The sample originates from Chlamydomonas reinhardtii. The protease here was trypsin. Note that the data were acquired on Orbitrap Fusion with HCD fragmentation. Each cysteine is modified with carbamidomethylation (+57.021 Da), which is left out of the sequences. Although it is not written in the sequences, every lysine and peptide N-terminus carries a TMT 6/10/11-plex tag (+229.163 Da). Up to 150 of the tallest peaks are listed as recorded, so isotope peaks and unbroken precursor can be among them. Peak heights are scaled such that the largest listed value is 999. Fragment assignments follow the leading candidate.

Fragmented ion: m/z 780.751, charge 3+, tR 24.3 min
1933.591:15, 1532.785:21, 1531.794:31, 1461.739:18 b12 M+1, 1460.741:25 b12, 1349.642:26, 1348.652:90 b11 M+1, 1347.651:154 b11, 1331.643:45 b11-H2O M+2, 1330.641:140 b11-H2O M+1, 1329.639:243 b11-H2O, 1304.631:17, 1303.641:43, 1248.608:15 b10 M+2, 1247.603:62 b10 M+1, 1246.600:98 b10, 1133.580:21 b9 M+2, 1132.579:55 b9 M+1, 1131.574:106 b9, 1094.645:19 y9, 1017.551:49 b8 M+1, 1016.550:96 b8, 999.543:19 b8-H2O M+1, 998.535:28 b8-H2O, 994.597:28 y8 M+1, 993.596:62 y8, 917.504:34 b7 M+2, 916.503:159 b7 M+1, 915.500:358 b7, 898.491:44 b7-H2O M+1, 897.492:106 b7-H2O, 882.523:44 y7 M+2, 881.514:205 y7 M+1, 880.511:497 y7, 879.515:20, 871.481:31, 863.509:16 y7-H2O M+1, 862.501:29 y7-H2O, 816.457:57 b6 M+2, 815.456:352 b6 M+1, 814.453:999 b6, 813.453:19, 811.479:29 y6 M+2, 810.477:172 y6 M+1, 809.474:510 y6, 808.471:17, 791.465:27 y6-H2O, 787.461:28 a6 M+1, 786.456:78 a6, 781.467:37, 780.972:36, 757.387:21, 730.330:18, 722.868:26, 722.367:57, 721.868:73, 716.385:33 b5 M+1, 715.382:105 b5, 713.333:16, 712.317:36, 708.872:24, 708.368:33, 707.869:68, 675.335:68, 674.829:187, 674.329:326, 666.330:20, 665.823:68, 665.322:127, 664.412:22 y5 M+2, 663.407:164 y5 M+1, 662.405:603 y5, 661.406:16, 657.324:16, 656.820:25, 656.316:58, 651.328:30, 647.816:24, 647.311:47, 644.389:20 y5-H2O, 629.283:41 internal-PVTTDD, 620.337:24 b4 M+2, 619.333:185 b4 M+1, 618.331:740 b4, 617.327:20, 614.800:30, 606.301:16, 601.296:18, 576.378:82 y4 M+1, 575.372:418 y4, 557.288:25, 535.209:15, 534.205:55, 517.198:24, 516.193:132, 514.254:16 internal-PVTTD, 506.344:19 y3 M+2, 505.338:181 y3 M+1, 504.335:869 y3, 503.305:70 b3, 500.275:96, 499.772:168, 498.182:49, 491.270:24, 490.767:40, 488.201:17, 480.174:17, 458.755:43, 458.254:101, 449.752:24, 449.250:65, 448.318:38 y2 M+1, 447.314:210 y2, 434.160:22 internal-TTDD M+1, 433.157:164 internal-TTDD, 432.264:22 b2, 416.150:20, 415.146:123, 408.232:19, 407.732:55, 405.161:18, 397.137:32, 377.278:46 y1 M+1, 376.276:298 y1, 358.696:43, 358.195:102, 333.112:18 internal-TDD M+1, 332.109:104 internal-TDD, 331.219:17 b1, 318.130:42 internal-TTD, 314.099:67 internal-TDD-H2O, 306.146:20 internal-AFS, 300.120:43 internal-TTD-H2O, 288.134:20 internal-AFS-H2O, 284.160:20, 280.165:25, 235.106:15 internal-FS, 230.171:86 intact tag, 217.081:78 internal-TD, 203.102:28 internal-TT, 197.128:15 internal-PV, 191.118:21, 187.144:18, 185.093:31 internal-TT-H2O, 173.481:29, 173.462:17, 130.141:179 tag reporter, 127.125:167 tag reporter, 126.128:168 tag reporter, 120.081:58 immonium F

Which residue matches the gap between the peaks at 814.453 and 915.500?
Here the gap is 101.047, a match for threonine (T) with its residue mass of 101.048.

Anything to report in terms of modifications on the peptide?
No, none to report.

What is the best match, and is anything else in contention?
TTADPVTTDDTIAFSAGAK [high]